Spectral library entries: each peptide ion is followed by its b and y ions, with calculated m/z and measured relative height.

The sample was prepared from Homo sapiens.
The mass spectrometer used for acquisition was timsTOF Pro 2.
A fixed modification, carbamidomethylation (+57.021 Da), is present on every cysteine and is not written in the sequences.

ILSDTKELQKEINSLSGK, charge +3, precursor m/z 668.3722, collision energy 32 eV
  227.175	571 (b2)
  394.213	753 (b7(2+))
  429.234	454 (b4)
  488.277	487 (y9(2+))
  491.282	558 (y5)
  530.282	402 (b5)
  552.306	500 (y10(2+))
  605.325	675 (y6)
  608.848	824 (y11(2+))
  643.354	629 (b11(2+))
  699.896	765 (b12(2+))
  718.409	493 (y7)
  737.417	532 (y13(2+))
  787.420	448 (b7)
  787.941	383 (y14(2+))
  845.455	493 (y15(2+))
  847.452	791 (y8)
  888.971	999 (y16(2+))
  945.513	720 (y17(2+))
  975.547	318 (y9)
  1028.562	383 (b9)
  1103.605	435 (y10)

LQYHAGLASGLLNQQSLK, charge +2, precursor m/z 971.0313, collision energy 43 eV
  347.229	825 (y3)
  542.272	217 (b4)
  603.346	556 (y5)
  613.309	791 (b5)
  783.415	842 (b7)
  830.473	678 (y7)
  854.452	582 (b8)
  941.484	851 (b9)
  943.557	556 (y8)
  1000.579	391 (y9)
  1087.611	278 (y10)
  1111.589	539 (b11)
  1158.648	999 (y11)
  1328.753	443 (y13)
  1399.790	252 (y14)

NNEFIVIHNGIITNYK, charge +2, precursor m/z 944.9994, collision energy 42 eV
  358.136	579 (b3)
  505.204	747 (b4)
  618.288	772 (b5)
  717.357	243 (b6)
  830.441	479 (b7)
  922.499	604 (y8)
  967.500	537 (b8)
  1059.558	999 (y9)
  1081.542	604 (b9)
  1138.564	319 (b10)
  1172.642	504 (y10)
  1251.648	285 (b11)
  1271.711	495 (y11)
  1465.780	411 (b13)

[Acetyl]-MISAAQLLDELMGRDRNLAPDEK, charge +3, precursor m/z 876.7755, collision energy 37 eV
  276.155	536 (y2)
  287.142	725 (b2)
  374.174	579 (b3)
  391.182	415 (y3)
  445.212	773 (b4)
  471.754	279 (y8(2+))
  488.235	536 (y4)
  516.249	999 (b5)
  529.267	741 (y9(2+))
  559.272	363 (y5)
  644.307	579 (b6)
  701.349	347 (y12(2+))
  757.391	583 (b7)
  757.891	58 (y13(2+))
  822.412	857 (y14(2+))
  870.475	363 (b8)
  879.926	231 (y15(2+))
  936.468	757 (y16(2+))
  985.502	400 (b9)
  993.010	699 (y17(2+))
  1057.039	505 (y18(2+))
  1057.527	536 (y9)
  1071.046	957 (b19(2+))
  1092.557	510 (y19(2+))
  1114.545	358 (b10)
  1119.572	247 (b20(2+))
  1128.076	184 (y20(2+))
  1171.592	773 (y21(2+))
  1177.086	547 (b21(2+))
  1227.629	358 (b11)
  1228.134	562 (y22(2+))
  1241.607	452 (b22(2+))
  1686.819	326 (b15)

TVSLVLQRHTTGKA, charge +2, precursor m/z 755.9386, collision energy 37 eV
  376.219	756 (y4)
  477.267	678 (y5)
  613.392	999 (b6)
  614.326	721 (y6)
  770.427	712 (y7)
  898.485	521 (y8)
  1011.569	513 (y9)
  1034.611	539 (b9)
  1110.638	269 (y10)
  1236.706	869 (b11)
  1310.754	521 (y12)

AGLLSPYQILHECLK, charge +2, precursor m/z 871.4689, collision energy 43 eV
  242.150	409 (b3)
  420.228	434 (y3)
  442.266	999 (b5)
  539.319	458 (b6)
  549.270	678 (y4)
  686.329	380 (y5)
  702.382	551 (b7)
  799.413	312 (y6)
  830.441	97 (b8)
  912.497	327 (y7)
  943.525	356 (b9)
  1040.556	317 (y8)
  1056.609	49 (b10)
  1193.668	502 (b11)
  1300.672	234 (y10)
  1387.704	448 (y11)

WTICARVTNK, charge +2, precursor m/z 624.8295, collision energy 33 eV
  261.156	341 (y2)
  288.134	568 (b2)
  362.203	47 (y3)
  401.218	549 (b3)
  461.272	639 (y4)
  617.373	379 (y5)
  688.410	298 (y6)
  788.387	289 (b6)
  848.441	999 (y7)
  887.456	123 (b7)
  961.525	890 (y8)
  988.503	246 (b8)
  1062.572	232 (y9)
  1102.546	303 (b9)

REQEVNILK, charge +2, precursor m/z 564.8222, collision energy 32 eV
  260.197	225 (y2)
  286.151	122 (b2)
  373.281	125 (y3)
  414.210	137 (b3)
  487.324	150 (y4)
  543.252	689 (b4)
  586.392	56 (y5)
  642.321	515 (b5)
  715.435	111 (y6)
  756.363	850 (b6)
  843.493	187 (y7)
  869.448	999 (b7)
  972.536	145 (y8)
  982.532	728 (b8)

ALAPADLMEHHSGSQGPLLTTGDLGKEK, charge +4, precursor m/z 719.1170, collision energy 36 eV
  256.166	810 (b3)
  424.230	755 (y8(2+))
  461.272	964 (y4)
  474.753	999 (y9(2+))
  574.356	664 (y5)
  636.364	859 (y12(2+))
  689.383	454 (y6)
  728.904	573 (y14(2+))
  746.404	789 (y7)
  772.420	405 (y15(2+))
  783.407	91 (b8)
  800.931	496 (y16(2+))
  844.447	573 (y17(2+))
  847.452	643 (y8)
  948.500	797 (y9)
  981.506	398 (y19(2+))
  1061.584	678 (y10)
  1111.547	915 (y21(2+))
  1168.089	587 (y22(2+))
  1271.721	482 (y12)
  1543.833	321 (y15)

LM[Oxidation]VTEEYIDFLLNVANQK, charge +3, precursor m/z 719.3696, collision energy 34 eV
  261.127	702 (b2)
  389.214	360 (y3)
  460.251	668 (y4)
  461.243	548 (b4)
  559.320	445 (y5)
  673.363	354 (y6)
  719.328	491 (b6)
  719.390	999 (y12(2+))
  786.447	594 (y7)
  882.391	702 (b7)
  899.531	742 (y8)
  995.475	388 (b8)
  1046.599	365 (y9)
  1110.502	291 (b9)
  1161.626	297 (y10)
  1257.571	491 (b10)

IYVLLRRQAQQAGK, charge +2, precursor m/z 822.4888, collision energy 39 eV
  403.230	959 (y4)
  489.307	939 (b4)
  602.326	999 (y6)
  758.492	908 (b6)
  886.485	636 (y8)
  914.593	535 (b7)
  1042.652	525 (b8)
  1268.755	91 (y11)

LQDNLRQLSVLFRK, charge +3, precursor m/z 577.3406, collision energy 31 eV
  242.150	177 (b2)
  357.177	247 (b3)
  370.706	280 (b6(2+))
  375.237	393 (y6(2+))
  434.735	299 (b7(2+))
  450.282	262 (y3)
  491.277	268 (b8(2+))
  534.793	490 (b9(2+))
  563.366	505 (y4)
  573.859	308 (y9(2+))
  584.304	204 (b5)
  662.435	375 (y5)
  687.422	533 (y11(2+))
  740.405	329 (b6)
  744.936	999 (y12(2+))
  749.467	740 (y6)
  792.454	353 (b13(2+))
  808.965	360 (y13(2+))
  862.551	308 (y7)
  868.464	222 (b7)
  981.548	213 (b8)
  990.609	238 (y8)
  1068.580	231 (b9)
  1167.648	143 (b10)